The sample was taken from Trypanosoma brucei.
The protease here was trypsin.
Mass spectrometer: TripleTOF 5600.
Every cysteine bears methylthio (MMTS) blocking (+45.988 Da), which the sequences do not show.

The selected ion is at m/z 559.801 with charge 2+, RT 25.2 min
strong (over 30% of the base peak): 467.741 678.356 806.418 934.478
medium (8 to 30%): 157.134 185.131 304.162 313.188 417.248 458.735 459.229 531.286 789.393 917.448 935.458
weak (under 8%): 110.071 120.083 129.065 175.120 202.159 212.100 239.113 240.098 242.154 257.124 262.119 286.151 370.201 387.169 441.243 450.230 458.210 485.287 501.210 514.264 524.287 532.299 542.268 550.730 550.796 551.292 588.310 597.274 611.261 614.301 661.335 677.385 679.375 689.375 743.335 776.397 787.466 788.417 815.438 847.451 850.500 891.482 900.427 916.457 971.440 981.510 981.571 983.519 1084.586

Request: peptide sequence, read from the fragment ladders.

For the precursor at m/z 559.801 in charge state 2+, the neutral mass is 1117.587 Da.

We read the y series from the C-terminus, starting from water plus a proton (19.018):
y1 175.120: +156.102 = R
y2 304.162: +129.042 = E
y3 417.248: +113.086 = L/I
y4 531.286: +114.038 = N
y5 678.356: +147.070 = F
y6 806.418: +128.062 = Q
y7 934.478: +128.060 = Q
From the last y ion to the whole peptide (MH+): 184.12 = a gap that fits A + L/I (order open)

In the b series, reading runs from the N-terminus and begins at a proton (1.007):
b2 185.131: +184.124 = a gap that fits A + L/I (order open)
b3 313.188: +128.057 = Q
b4 441.243: +128.055 = Q
b5 588.310: +147.067 = F
b7 815.438: +227.128 = a gap that fits A + R, or L/I + N, or Q + V (order open)
What is left from the last b ion to MH+ less water: 285.15 = a gap that fits E + R, or V + W (order open)

Result: {184.124}QQFNLER, incomplete where a mass is shown. Read L as L or I.

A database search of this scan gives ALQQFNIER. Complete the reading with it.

Gap 184.124 -> AL (184.121)
Its calculated mass is 1117.588 Da, and the precursor gives 1117.587.

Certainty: 0.99
Fragment annotation: {"y1": 175.120, "y2": 304.162, "y3": 417.248, "y4": 531.286, "y5": 678.356, "y6": 806.418, "y7": 934.478, "y7^2+": 467.741, "y8^2+": 524.287, "b2": 185.131, "b3": 313.188, "b4": 441.243, "b5": 588.310, "b7": 815.438, "y2-H2O": 286.151, "y4-NH3": 514.264, "y5-NH3": 661.335, "y6-H2O": 788.417, "y6-NH3": 789.393, "y7-H2O": 916.457, "y7-NH3": 917.448, "y7-H2O^2+": 458.735, "y7-NH3^2+": 459.229, "a2": 157.134, "parent-H2O^2+": 550.796, "parent-NH3^2+": 551.292, "internal LQ": 242.154, "internal QQ": 257.124, "internal FN": 262.119, "immonium F": 120.083, "y4 iso1": 532.299}